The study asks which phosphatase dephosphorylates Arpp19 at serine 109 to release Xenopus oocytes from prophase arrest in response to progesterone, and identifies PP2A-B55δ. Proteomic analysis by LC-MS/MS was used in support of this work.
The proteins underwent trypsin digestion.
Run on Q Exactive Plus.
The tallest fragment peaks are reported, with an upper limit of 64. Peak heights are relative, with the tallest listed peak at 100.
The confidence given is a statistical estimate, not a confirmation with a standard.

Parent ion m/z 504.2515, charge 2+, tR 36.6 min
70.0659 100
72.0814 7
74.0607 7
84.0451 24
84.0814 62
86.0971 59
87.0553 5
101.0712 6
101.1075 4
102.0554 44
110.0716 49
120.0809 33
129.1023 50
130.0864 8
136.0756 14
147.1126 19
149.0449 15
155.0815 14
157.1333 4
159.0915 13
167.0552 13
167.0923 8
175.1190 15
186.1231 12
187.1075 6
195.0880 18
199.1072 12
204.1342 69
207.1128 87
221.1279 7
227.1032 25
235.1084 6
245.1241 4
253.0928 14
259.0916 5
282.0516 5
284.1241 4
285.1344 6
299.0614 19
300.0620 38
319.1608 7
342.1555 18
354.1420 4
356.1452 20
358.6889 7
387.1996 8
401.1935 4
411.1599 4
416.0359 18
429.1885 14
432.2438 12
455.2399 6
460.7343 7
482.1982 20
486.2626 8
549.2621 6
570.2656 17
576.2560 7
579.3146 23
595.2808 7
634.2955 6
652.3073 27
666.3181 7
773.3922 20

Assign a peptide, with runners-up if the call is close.
* SFGHFIDGK (confidence 99%)

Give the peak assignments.
immonium K-NH3 84.08 | immonium L/I 86.10 | immonium K 101.11 | immonium H 110.07 | immonium F 120.08 | y1-H2O 129.10 | y1-NH3 130.09 | y1 147.11 | y2-H2O 186.12 | y2-NH3 187.11 | y2 204.13 | a2 207.11 | b2 235.11 | y3 319.16 | int(FGH) 342.16 | y6++ 358.69 | y7++ 387.20 | a4 401.19 | b4 429.19 | y4 432.24 | int(GHFI) 455.24 | y8++ 460.73 | b5 576.26 | y5 579.31 | y7 773.39